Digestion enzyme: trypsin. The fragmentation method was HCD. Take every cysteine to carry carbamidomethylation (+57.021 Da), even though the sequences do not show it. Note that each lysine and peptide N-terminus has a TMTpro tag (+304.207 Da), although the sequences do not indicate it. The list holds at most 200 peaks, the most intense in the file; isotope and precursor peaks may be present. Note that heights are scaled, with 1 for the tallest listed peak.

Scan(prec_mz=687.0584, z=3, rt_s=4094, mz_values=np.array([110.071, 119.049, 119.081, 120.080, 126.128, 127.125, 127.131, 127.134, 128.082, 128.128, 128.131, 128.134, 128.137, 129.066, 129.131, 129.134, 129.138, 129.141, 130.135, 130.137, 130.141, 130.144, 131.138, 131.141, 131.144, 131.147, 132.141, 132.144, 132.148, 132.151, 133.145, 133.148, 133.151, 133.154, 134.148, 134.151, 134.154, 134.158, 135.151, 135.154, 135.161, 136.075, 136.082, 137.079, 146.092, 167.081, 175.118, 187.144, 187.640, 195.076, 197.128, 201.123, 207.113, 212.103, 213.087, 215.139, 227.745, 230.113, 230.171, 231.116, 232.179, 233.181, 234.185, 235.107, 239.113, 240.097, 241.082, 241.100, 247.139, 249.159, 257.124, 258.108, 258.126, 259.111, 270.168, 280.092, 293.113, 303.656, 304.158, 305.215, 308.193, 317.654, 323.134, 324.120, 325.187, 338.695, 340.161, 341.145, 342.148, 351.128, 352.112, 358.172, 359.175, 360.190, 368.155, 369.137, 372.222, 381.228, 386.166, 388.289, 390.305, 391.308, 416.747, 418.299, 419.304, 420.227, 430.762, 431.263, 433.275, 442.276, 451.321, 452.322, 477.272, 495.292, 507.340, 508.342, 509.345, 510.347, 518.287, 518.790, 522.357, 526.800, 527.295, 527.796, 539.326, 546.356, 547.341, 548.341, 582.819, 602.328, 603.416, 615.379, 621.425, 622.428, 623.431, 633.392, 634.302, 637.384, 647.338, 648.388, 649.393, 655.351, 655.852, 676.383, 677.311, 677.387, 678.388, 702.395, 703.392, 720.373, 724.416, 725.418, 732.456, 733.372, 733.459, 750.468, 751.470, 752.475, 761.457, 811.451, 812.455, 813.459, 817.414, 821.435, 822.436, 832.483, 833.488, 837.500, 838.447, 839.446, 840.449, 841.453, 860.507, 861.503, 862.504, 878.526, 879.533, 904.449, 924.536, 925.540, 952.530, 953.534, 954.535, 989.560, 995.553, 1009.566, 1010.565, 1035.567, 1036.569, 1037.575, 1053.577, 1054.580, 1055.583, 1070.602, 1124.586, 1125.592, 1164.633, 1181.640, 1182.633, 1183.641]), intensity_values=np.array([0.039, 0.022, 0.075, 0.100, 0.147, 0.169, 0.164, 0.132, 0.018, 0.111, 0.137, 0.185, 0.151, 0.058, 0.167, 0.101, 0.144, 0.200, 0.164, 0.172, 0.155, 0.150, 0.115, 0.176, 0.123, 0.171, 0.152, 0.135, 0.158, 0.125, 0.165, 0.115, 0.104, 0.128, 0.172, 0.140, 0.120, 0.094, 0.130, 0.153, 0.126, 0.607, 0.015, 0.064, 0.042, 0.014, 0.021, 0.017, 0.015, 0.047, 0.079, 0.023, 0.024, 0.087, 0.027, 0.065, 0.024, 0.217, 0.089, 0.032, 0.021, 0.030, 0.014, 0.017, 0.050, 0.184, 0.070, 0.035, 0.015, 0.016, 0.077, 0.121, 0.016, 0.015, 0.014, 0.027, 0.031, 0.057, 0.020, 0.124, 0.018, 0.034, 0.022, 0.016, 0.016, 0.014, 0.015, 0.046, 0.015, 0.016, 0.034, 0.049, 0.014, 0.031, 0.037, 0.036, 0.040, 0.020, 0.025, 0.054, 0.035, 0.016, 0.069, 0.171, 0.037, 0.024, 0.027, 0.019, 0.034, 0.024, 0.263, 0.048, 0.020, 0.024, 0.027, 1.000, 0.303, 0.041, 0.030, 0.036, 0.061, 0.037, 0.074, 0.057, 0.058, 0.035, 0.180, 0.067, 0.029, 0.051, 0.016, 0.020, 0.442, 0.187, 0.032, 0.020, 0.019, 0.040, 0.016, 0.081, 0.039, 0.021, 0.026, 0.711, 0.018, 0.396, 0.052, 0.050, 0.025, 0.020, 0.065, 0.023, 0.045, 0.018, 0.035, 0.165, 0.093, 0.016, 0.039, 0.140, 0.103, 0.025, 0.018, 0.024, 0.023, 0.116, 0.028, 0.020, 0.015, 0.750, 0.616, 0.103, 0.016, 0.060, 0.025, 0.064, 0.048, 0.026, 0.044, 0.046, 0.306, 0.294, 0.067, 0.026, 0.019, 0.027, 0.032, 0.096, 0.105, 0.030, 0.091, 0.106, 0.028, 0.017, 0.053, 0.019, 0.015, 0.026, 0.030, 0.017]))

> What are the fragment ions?
451.321 = y1 +K | 508.342 = y2 +G | 621.425 = y3 +I | 750.468 = y4 +E | 878.526 = y5 +Q | 821.435 = y11^2 | 418.299 = b1 +L | 547.341 = b2 +E | 676.383 = b3 +E | 839.446 = b4 +Y | 952.530 = b5 +L | 1053.577 = b6 +T | 1181.640 = b7 +Q | 603.416 = y3-H2O | 732.456 = y4-H2O | 861.503 = y5-NH3 | 430.762 = y5-H2O^2 | 989.560 = y6-NH3 | 1035.567 = b6-H2O | 390.305 = a1 | 648.388 = a3 | 811.451 = a4 | 924.536 = a5 | 187.144 = internal LT-CO | 197.128 = internal LT-H2O | 212.103 = internal TQ-H2O | 215.139 = internal LT | 230.113 = internal TQ | 240.097 = internal QE-H2O | 257.124 = internal QQ | 258.108 = internal QE | 293.113 = internal EY | 340.161 = internal TQQ-H2O | 358.172 = internal TQQ | 368.155 = internal QQE-H2O | 386.166 = internal QQE | 136.075 = immonium Y | 305.215 = cleaved tag | 126.128 = tag reporter | 127.125 = tag reporter | 127.131 = tag reporter | 127.134 = tag reporter | 128.128 = tag reporter | 128.131 = tag reporter | 128.134 = tag reporter | 128.137 = tag reporter | 129.131 = tag reporter | 129.134 = tag reporter | 129.138 = tag reporter | 129.141 = tag reporter | 130.135 = tag reporter | 130.137 = tag reporter | 130.141 = tag reporter | 130.144 = tag reporter | 131.138 = tag reporter | 131.141 = tag reporter | 131.144 = tag reporter | 131.147 = tag reporter | 132.141 = tag reporter | 132.144 = tag reporter | 132.148 = tag reporter | 132.151 = tag reporter | 133.145 = tag reporter | 133.148 = tag reporter | 133.151 = tag reporter | 133.154 = tag reporter | 134.148 = tag reporter | 134.151 = tag reporter | 134.154 = tag reporter | 134.158 = tag reporter | 135.151 = tag reporter | 135.154 = tag reporter | 135.161 = tag reporter | 137.079 = immonium Y+i | 231.116 = internal TQ+i | 241.100 = internal QE-H2O+i | 258.126 = internal QQ+i | 259.111 = internal QE+i | 359.175 = internal TQQ+i | 391.308 = a1+i | 419.304 = b1+i | 431.263 = y5-H2O^2+i | 452.322 = y1+i | 509.345 = y2+i | 510.347 = y2+2i | 548.341 = b2+i | 622.428 = y3+i | 623.431 = y3+2i | 649.393 = a3+i | 677.387 = b3+i | 678.388 = b3+2i | 733.459 = y4-H2O+i | 751.470 = y4+i | 752.475 = y4+2i | 812.455 = a4+i | 813.459 = a4+2i | 840.449 = b4+i | 841.453 = b4+2i | 862.504 = y5-NH3+i | 879.533 = y5+i | 925.540 = a5+i | 953.534 = b5+i | 954.535 = b5+2i | 1036.569 = b6-H2O+i | 1037.575 = b6-H2O+2i | 1054.580 = b6+i | 1055.583 = b6+2i | 1182.633 = b7+i | 1183.641 = b7+2i

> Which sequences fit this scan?
LEEYLTQQEIGK (99%)

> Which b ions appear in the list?
b1, b2, b3, b4, b5, b6 and b7.

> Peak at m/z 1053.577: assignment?
m/z 1053.577 represents b6, namely the first 6 residues (LEEYLT), charge 1+.

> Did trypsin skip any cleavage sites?
It has none.

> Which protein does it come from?
Ankyrin repeat and LEM domain-containing protein 2 (ANKLE2, Q86XL3), residues 599 to 610.